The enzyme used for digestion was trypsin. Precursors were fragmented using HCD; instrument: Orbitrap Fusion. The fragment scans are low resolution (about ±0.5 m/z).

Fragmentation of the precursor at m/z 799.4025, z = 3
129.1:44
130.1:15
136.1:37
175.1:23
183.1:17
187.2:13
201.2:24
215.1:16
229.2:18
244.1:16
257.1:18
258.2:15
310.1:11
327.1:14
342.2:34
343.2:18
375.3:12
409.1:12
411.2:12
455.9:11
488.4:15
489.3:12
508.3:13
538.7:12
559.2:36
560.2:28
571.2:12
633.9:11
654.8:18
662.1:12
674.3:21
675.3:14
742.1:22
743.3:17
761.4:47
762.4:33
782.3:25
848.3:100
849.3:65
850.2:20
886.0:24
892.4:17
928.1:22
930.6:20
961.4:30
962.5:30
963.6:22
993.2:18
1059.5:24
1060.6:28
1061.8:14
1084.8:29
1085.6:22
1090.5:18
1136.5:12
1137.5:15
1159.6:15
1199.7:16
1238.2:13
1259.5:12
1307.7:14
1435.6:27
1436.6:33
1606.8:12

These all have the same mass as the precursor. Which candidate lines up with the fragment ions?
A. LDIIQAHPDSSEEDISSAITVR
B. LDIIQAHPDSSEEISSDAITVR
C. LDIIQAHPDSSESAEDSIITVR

B, i.e. LDIIQAHPDSSEEISSDAITVR.

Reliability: almost certain, 99%
Peak assignments: 848.3 y(8); 849.3 y(8) 13C; 761.4 y(7); 559.2 y(5); 342.2 b(3); 961.4 y(9); 1084.8 y(20)^2; 1435.6 b(13); 175.1 y(1); 674.3 y(6); 229.2 b(2); 1090.5 y(10) or b(10); 257.1 y(2)-NH3; 488.4 y(4); 375.3 y(3)